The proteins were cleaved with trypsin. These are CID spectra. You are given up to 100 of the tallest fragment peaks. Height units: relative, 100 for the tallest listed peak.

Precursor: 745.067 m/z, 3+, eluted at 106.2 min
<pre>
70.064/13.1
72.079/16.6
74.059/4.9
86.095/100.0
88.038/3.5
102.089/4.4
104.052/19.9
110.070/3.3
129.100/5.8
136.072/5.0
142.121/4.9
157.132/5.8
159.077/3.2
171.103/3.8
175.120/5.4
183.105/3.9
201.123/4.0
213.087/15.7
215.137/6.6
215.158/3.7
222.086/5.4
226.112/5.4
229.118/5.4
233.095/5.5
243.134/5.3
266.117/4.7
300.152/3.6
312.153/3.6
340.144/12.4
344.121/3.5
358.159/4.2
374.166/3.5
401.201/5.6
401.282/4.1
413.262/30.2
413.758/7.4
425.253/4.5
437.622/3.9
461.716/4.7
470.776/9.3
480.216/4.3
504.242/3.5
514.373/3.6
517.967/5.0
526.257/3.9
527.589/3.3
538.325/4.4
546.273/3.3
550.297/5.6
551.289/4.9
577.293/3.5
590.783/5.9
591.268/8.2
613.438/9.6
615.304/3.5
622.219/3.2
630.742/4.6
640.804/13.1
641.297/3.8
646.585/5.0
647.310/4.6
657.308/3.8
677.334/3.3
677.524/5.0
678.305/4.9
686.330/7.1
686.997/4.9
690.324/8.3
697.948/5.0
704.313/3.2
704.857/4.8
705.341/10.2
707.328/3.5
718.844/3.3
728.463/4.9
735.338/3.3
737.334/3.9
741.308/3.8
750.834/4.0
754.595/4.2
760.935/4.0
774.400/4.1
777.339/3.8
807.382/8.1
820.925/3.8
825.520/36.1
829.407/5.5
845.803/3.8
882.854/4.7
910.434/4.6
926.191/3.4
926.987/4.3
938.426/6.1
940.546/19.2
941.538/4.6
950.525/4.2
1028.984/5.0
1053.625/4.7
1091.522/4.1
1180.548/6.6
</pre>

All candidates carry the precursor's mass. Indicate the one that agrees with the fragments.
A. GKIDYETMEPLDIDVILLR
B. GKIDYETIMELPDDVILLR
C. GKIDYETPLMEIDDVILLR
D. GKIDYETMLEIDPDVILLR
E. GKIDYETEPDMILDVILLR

Pick D, GKIDYETMLEIDPDVILLR. Match counts for b and y ions: 8 for A, 13 for B, 7 for C, 16 for D and 7 for E.

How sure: firm
Assignments:
175.120 → y1
401.282 → y3
514.373 → y4
613.438 → y5
728.463 → y6
825.520 → y7
413.262 → y7^2
940.546 → y8
470.776 → y8^2
1053.625 → y9
577.293 → b5
807.382 → b7
938.426 → b8
526.257 → b9^2
1180.548 → b10
590.783 → b10^2
910.434 → a8
201.123 → internal ID-28
213.087 → internal DP
215.137 → internal LE-28
229.118 → internal ID
233.095 → internal TM
243.134 → internal LE
312.153 → internal PDV
358.159 → internal EID
538.325 → internal PDVIL
70.064 → imm(P)
72.079 → imm(V)
74.059 → imm(T)
86.095 → imm(L/I)
88.038 → imm(D)
104.052 → imm(M)